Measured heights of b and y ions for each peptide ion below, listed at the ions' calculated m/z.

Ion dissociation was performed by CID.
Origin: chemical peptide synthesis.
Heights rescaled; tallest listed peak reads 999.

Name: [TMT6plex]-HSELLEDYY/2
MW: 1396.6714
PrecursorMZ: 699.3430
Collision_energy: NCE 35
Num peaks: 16
345.145 70 y2+
348.698 20 b4++
367.229 10 b1+
405.240 30 b5++
454.261 20 b2+
460.171 20 y3+
469.761 80 b6++
527.274 999 b7++
583.304 60 b3+
589.214 30 y4+
608.806 450 b8++
809.472 120 b5+
815.382 10 y6+
938.514 120 b6+
1053.541 170 b7+
1216.605 10 b8+

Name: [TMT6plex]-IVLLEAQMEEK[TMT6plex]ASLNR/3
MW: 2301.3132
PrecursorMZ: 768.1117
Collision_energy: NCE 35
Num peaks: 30
343.254 307 b1+
442.323 269 b2+
459.290 192 y6++
489.278 115 y4+
523.811 115 y7++
555.407 346 b3+
560.315 115 y5+
588.333 115 y8++
653.853 115 y9++
668.491 346 b4+
717.882 115 y10++
753.401 577 y11++
797.533 384 b5+
817.922 307 y12++
868.570 154 b6+
872.010 346 b11++
874.464 230 y13++
907.529 230 b12++
917.573 115 y6+
931.006 423 y14++
951.045 115 b13++
980.540 999 y15++
996.629 154 b7+
1046.616 115 y7+
1064.608 461 b15++
1127.670 38 b8+
1175.658 77 y8+
1256.712 77 b9+
1306.699 77 y9+
1385.755 38 b10+

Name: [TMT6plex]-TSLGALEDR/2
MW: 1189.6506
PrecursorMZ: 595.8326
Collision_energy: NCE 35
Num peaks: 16
175.119 230 y1+
290.146 629 y2+
331.218 100 b1+
418.250 110 b2+
419.188 40 y3+
531.334 140 b3+
532.273 60 y4+
588.355 150 b4+
603.310 20 y5+
659.393 360 b5+
660.331 290 y6+
772.477 380 b6+
773.415 240 y7+
860.447 230 y8+
901.519 999 b7+
1016.546 819 b8+

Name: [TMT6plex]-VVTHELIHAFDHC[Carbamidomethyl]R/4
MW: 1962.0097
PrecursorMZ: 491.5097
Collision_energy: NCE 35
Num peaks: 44
175.119 40 y1+
236.608 190 y3++
269.118 20 y6+++
294.121 60 y4++
329.239 60 b1+
333.710 480 b4++
335.150 180 y2+
367.656 190 y5++
386.899 889 b8+++
390.194 40 y9+++
398.232 859 b5++
403.174 709 y6++
410.578 20 b9+++
428.307 260 b2+
433.208 40 y10+++
454.774 519 b6++
459.601 250 b10+++
471.704 60 y7++
472.209 999 y3+
478.895 350 y11+++
497.943 270 b11+++
511.316 629 b7++
512.577 120 y12+++
528.246 360 y8++
529.355 569 b3+
543.630 70 b12+++
545.600 30 y13+++
579.845 749 b8++
584.788 679 y9++
587.235 500 y4+
596.973 60 b13+++
615.364 340 b9++
649.309 909 y10++
666.414 90 b4+
688.898 40 b10++
717.838 180 y11++
734.304 390 y5+
746.411 190 b11++
768.362 10 y12++
795.456 30 b5+
805.341 200 y6+
908.540 30 b6+
942.400 30 y7+
1021.624 100 b7+

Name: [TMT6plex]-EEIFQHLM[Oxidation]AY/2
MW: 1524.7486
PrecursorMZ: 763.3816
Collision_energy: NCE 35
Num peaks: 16
359.213 10 b1+
400.154 50 y3+
488.255 40 b2+
507.266 340 b6++
513.238 30 y4+
563.808 200 b7++
601.339 80 b3+
637.326 999 b8++
650.297 160 y5+
672.845 719 b9++
748.408 70 b4+
876.466 190 b5+
925.424 20 y7+
1013.525 150 b6+
1038.508 10 y8+
1126.609 120 b7+

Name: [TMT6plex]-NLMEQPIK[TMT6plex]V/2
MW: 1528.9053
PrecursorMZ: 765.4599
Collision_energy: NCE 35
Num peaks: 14
343.244 10 y4++
344.213 260 b1+
457.297 300 b2+
475.344 260 y2+
588.428 340 y3+
685.481 859 y4+
706.920 999 b8++
717.380 599 b4+
813.540 220 y5+
845.439 699 b5+
942.492 300 b6+
1055.576 160 b7+
1073.623 280 y7+
1186.707 120 y8+

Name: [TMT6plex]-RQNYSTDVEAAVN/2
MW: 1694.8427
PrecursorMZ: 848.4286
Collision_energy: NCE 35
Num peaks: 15
547.775 200 b7++
597.309 50 b8++
602.314 10 y6+
628.373 10 b3+
661.831 300 b9++
697.349 410 b10++
732.868 999 b11++
782.402 679 b12++
791.436 70 b4+
818.389 20 y8+
1094.543 120 b7+
1193.611 20 b8+
1322.654 30 b9+
1393.691 10 b10+
1464.728 20 b11+